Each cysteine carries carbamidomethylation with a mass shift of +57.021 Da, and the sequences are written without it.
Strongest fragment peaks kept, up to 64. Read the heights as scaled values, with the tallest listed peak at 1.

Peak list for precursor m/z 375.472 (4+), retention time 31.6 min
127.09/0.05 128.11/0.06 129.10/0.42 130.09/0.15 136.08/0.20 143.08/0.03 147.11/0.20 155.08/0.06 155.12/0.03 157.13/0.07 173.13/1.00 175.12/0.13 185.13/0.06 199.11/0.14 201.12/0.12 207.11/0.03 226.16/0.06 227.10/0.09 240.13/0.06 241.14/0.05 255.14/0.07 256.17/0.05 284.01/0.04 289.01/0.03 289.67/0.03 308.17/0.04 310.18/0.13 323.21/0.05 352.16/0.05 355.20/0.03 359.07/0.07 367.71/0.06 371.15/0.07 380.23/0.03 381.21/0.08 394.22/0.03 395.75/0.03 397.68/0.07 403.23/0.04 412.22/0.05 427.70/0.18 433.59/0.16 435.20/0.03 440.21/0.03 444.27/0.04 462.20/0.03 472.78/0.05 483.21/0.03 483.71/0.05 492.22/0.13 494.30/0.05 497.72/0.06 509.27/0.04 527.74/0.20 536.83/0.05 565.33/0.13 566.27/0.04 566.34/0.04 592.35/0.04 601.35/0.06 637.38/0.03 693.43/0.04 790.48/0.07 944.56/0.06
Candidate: SLPEKGPPKALAYK
P(correct): 99%
Modified residues: none
Elemental formula: C70H115N17O19
Theoretical neutral mass: 1497.8555 Da
From protein: Filensin (BFSP1, Q12934)
Residues: 607-620
Measured neutral mass: 1497.859 Da
Matched peaks:
147.11 → y1
310.18 → y2
381.21 → y3
494.30 → y4
565.33 → y5
693.43 → y6
790.48 → y7
395.75 → y7++
444.27 → y8++
944.56 → y9
472.78 → y9++
536.83 → y10++
601.35 → y11++
433.59 → y12+++
201.12 → b2
355.20 → b7++
129.10 → y1-H2O
130.09 → y1-NH3
592.35 → y11-H2O++
173.13 → a2
127.09 → int(GP-CO)
155.08 → int(GP)
157.13 → int(AL-CO)
185.13 → int(AL)
199.11 → int(PE-CO)
226.16 → int(PK)
227.10 → int(PE)
256.17 → int(ALA)
323.21 → int(PPK)
380.23 → int(KGPP)
412.22 → int(PEKG)
509.27 → int(PEKGP)
136.08 → Imm-Y

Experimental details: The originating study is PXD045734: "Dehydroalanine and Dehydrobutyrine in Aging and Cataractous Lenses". Sample from Homo sapiens. The enzyme used for digestion was trypsin. The measurements used Q Exactive as the mass spectrometer and HCD for fragmentation.